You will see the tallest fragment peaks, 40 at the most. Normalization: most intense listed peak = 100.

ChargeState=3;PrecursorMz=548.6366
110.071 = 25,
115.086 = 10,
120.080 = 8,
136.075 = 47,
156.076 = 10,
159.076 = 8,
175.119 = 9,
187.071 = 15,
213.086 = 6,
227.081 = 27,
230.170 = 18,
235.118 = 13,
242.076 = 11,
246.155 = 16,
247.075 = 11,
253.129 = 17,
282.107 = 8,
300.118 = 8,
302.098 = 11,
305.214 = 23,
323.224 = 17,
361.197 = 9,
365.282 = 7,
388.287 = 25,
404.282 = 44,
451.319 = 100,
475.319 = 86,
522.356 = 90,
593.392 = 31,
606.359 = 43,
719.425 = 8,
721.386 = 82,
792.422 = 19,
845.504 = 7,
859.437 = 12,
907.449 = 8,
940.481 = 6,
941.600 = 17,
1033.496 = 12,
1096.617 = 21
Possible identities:
1. (tmtpro)-VAMDADGSAAK(tmtpro)	99%
Mods: a TMTpro tag on the N-terminus and a TMTpro tag on K11
Molecular formula: C57[13C]14H120N14[15N]4O23S
Monoisotopic mass: 1642.8846 Da
Precursor error: +2.1 ppm
Explained intensity: 62%
Bond coverage: 9 of 10
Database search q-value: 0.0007
Observed mass: 1642.888 Da
Peak identities:
451.319  y(1)
522.356  y(2)
475.319  b(2)
721.386  b(4)
404.282  b(1)
606.359  b(3)
593.392  y(3)
305.214  cleaved tag
792.422  b(5)
187.071  int DA
1033.496  b(8)-18
247.075  int MD
302.098  int DAD
907.449  b(6)
159.076  int SA

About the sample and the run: Proteins were digested with trypsin. Measurements were performed with Orbitrap Exploris 480 as the instrument. Charge deconvolution was applied to those fragments whose charge was readable.